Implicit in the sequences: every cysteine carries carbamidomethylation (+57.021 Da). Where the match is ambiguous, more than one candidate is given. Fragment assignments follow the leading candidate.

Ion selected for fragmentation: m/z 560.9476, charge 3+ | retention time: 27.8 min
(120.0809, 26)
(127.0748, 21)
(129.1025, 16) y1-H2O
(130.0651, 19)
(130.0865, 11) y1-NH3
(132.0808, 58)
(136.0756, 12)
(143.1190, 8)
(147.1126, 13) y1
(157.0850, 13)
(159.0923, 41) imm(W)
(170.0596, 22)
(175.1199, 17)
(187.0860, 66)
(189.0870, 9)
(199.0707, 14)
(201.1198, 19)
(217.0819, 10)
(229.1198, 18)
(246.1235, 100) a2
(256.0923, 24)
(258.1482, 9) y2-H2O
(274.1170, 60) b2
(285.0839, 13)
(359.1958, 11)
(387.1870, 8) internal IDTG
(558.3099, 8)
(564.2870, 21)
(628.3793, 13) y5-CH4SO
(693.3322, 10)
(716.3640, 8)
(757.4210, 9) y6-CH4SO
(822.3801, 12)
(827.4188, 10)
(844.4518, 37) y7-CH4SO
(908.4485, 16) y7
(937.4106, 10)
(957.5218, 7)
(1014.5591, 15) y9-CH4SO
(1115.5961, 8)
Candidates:
1) SWIDTGLSEM(ox)RLEK (60%)

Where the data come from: Organism of origin: Mus musculus. Sample conditions: strain: C57BL/6J; material: retina; extract: global proteome (no glycan enrichment). Peptides were produced with trypsin as the protease. These are HCD spectra acquired on LTQ Orbitrap Velos.